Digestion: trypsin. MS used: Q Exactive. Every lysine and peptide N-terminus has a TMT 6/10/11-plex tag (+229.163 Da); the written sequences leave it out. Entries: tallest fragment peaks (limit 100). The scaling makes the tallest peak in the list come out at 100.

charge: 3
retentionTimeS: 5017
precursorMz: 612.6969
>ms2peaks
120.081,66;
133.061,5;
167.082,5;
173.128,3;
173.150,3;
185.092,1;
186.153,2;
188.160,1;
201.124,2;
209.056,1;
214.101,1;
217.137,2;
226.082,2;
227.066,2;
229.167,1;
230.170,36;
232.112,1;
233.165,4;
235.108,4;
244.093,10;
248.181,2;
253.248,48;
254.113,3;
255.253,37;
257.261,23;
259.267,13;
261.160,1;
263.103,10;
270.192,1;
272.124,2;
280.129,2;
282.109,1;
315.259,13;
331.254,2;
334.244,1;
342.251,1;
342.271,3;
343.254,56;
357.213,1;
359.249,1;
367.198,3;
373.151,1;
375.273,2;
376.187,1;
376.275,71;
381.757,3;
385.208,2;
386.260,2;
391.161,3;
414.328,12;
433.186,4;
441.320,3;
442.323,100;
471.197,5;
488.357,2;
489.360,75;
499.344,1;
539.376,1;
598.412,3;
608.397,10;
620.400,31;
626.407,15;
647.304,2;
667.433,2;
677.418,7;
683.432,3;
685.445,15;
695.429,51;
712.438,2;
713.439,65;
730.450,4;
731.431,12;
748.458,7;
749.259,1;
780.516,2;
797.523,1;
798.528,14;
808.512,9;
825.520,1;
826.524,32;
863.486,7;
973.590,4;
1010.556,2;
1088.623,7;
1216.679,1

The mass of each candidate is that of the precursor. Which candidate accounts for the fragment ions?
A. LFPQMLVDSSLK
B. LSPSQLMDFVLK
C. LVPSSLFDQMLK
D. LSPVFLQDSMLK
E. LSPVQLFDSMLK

Result: C, LVPSSLFDQMLK. A count of matched b and y ions gives 3 for A, 3 for B, 15 for C, 6 for D and 6 for E.

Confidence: confident, 99%
What each peak is:
b2	442.323
y2	489.360
y1	376.275
F immonium	120.081
b5	713.439
b1	343.254
b5-H2O	695.429
tag ion	230.170
b6	826.524
y3	620.400
a5	685.445
b4	626.407
a6	798.528
a1	315.259
a2	414.328
y4-NH3	731.431
internal-FD	263.103
b4-H2O	608.397
internal-DQ	244.093
b6-H2O	808.512
y4	748.458
b8	1088.623
y5	863.486
internal-PS-H2O	167.082
internal-FD-CO	235.108
y4-H2O	730.450
internal-LF-CO	233.165
b7	973.590
internal-FDQ	391.161
internal-SL-CO	173.128
internal-PSS-H2O	254.113
a4	598.412
internal-SL	201.124
internal-PSS	272.124
y6	1010.556
internal-PSSL	385.208
internal-PSSLFD	647.304
internal-LF	261.160
y1-NH3	359.249
b3	539.376
b9	1216.679
internal-PS	185.092
internal-LFD	376.187